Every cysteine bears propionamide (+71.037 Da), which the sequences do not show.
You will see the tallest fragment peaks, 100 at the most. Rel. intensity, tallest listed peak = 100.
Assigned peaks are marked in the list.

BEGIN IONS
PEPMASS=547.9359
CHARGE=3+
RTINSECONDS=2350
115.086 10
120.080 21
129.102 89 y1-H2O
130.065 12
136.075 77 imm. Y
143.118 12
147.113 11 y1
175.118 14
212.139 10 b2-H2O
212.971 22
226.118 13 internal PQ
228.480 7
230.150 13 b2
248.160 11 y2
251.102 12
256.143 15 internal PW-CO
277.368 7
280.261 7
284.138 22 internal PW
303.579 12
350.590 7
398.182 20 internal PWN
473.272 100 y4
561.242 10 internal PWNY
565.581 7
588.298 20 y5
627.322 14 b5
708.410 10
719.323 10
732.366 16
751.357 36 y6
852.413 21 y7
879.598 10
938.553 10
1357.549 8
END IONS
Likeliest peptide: TKPWNYTYDPQTK
Confidence in the match: near certain, 99%
Runners-up: -
Mods: none
Formula: C76H108N18O23
Theoretical neutral mass: 1640.7835 Da
Explained intensity: 69%
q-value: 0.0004
Organism: Bos taurus
Observed mass: 1640.786 Da

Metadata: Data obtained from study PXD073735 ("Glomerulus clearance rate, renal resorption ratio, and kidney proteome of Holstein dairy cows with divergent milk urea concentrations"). The specimen is from Bos taurus. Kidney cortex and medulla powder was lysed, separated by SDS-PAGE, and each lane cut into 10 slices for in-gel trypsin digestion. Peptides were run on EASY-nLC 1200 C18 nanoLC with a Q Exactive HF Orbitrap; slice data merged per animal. Experimental condition: strain: German Holstein; material: kidney cortex and medulla; medium: total mixed ration, 15% crude protein. Proteins were proteolysed with trypsin. The experiment used Q Exactive HF as its mass spectrometer.